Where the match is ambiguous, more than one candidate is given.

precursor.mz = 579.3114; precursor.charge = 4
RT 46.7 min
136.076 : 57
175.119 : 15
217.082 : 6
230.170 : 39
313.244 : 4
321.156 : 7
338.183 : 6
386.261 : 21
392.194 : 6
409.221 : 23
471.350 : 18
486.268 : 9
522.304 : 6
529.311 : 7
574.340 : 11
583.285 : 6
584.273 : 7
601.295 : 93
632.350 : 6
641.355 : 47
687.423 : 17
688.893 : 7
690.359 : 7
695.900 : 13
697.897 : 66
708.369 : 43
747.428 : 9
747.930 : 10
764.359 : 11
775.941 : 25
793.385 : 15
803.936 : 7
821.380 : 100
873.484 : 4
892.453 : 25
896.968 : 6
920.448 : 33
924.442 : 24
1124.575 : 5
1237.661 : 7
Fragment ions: {"821.38": "b7+", "601.30": "b5+", "697.90": "y10++", "136.08": "imm. Y", "641.36": "y9++", "708.37": "y6+", "230.17": "whole tag", "920.45": "b8+", "892.45": "a8+", "775.94": "y12++", "924.44": "y8+", "409.22": "y3+", "471.35": "internal LK[TMT6plex]", "687.42": "internal LK[TMT6plex]TD", "793.39": "a7+", "175.12": "y1+", "695.90": "b10++", "574.34": "internal K[TMT6plex]TD", "764.36": "b6+", "747.93": "y11++ iso1", "486.27": "b4+", "747.43": "y11++", "688.89": "y10-H2O++", "584.27": "b5-NH3+", "321.16": "y2-NH3+", "803.94": "b12++", "690.36": "y6-H2O+", "217.08": "internal SE", "522.30": "y4+", "632.35": "y9-H2O++", "392.19": "y3-NH3+", "896.97": "b14++", "338.18": "y2+", "583.29": "b5-H2O+"}
Best match: RLSEDYGVLK[TMT6plex]TDEGIAYR
Certainty: very strong, 99%
Modified residues: a TMT 6/10/11-plex tag on K10; Intensity explained: 94%; Source protein: Peroxiredoxin-2 (PRDX2, P32119); Location: 110-127; Neutral mass: 2313.216 Da

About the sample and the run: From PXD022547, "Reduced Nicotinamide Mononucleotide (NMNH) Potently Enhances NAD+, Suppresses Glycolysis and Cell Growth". Organism of origin: Homo sapiens. Sample details: material: cultured cells. enzyme=trypsin. Instrument and fragmentation method: Orbitrap Fusion Lumos, HCD.